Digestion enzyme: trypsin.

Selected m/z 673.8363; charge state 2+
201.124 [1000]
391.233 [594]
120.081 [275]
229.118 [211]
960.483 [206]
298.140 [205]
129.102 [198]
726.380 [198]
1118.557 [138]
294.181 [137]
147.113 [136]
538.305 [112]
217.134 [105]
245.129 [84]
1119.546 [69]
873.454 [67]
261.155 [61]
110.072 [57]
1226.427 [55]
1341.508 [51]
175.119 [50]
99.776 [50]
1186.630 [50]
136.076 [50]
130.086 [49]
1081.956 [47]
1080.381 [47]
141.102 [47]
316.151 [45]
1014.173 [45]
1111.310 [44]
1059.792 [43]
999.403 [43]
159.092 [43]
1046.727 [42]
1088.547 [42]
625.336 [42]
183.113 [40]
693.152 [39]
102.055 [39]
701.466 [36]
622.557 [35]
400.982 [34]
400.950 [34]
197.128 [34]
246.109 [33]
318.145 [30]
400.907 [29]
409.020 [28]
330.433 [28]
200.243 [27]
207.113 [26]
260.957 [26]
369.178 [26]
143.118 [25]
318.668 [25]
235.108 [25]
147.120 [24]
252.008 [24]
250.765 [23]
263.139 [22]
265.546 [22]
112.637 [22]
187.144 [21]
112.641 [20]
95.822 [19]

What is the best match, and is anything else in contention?
DLSASFTSFPFK 99%

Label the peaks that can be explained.
imm. F 120.081 | y1-H2O 129.102 | y1-NH3 130.086 | y1 147.113 | a2 201.124 | internal SF-CO 207.113 | internal FP-CO 217.134 | b2 229.118 | internal SF 235.108 | internal FP 245.129 | internal SAS 246.109 | y2 294.181 | b3-H2O 298.140 | b3 316.151 | b4-H2O 369.178 | y3 391.233 | y4 538.305 | y5 625.336 | y6 726.380 | y7 873.454 | y8 960.483 | y10 1118.557

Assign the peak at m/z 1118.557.
What appears at m/z 1118.557 is y10, namely the last 10 residues (SASFTSFPFK), charge 1+.